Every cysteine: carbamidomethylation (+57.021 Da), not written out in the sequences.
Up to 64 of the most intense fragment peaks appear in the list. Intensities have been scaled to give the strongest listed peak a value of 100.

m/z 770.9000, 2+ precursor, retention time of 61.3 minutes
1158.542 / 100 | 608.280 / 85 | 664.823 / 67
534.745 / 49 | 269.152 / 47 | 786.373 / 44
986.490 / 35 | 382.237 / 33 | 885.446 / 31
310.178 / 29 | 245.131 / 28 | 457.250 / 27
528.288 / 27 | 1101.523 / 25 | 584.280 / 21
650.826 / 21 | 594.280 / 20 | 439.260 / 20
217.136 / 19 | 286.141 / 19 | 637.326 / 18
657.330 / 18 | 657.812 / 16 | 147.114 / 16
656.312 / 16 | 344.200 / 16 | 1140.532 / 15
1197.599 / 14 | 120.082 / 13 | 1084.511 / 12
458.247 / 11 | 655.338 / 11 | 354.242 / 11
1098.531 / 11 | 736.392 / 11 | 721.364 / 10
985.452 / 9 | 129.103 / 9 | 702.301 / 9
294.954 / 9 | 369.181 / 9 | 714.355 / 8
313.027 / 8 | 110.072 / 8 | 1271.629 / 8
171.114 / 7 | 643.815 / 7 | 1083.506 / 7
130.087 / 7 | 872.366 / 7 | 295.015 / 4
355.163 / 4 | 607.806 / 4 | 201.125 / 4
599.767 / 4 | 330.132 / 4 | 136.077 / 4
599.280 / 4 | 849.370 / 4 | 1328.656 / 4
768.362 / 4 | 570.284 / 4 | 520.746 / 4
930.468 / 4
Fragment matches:
147.114,y(1)+
310.178,y(2)+
457.250,y(3)+
528.288,y(4)+
657.330,y(5)+
786.373,y(6)+
885.446,y(7)+
986.490,y(8)+
1101.523,y(9)+
1158.542,y(10)+
1271.629,y(11)+
721.364,y(13)++
129.103,y(1)-H2O+
130.087,y(1)-NH3+
768.362,y(6)-H2O+
1083.506,y(9)-H2O+
1140.532,y(10)-H2O+
286.141,internal LGD
330.132,internal EEA
120.082,Imm-F
136.077,Imm-Y
Leading candidate: VVALGDTVEEAFYK
How sure: confident
Formula: C71H109N15O23
Calculated monoisotopic mass: 1539.7821 Da
Explained intensity: 40%
Bonds covered: 12 of 13
Protein: Beta-adducin (ADD2, P35612)
Protein positions: 292-305

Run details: Source species: Homo sapiens. For these spectra the fragmentation method was HCD.